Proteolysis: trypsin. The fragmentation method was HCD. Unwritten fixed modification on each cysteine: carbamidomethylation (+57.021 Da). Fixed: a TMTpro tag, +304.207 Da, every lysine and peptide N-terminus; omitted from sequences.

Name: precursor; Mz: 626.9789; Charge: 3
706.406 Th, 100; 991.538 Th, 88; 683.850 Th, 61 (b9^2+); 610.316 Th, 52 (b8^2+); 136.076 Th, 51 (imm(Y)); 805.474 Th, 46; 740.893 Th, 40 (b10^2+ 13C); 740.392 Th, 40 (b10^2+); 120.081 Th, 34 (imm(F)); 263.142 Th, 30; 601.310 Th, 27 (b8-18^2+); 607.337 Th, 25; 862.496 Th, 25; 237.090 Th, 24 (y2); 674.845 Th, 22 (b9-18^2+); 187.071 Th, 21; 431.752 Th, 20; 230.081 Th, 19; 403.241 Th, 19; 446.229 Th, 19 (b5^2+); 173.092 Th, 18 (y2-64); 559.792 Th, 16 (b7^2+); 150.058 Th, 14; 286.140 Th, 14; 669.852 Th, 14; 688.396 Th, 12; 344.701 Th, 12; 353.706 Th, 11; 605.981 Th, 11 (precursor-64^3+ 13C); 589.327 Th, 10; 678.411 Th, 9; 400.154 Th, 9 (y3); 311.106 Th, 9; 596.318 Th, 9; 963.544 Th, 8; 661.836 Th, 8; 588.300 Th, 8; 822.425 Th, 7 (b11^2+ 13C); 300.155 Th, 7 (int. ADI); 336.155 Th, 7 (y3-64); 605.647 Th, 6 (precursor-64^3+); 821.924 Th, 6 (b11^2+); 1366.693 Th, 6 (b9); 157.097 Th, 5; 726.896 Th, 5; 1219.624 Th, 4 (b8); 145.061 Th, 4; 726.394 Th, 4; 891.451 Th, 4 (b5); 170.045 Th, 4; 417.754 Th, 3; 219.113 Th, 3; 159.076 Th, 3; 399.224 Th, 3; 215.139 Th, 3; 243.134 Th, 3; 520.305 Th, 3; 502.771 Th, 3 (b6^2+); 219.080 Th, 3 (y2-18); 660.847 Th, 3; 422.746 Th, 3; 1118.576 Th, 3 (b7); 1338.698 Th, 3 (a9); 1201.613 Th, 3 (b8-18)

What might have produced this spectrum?
RDEADINTFIYM[Oxidation]A (almost certain)

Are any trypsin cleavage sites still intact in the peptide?
1, namely after R1.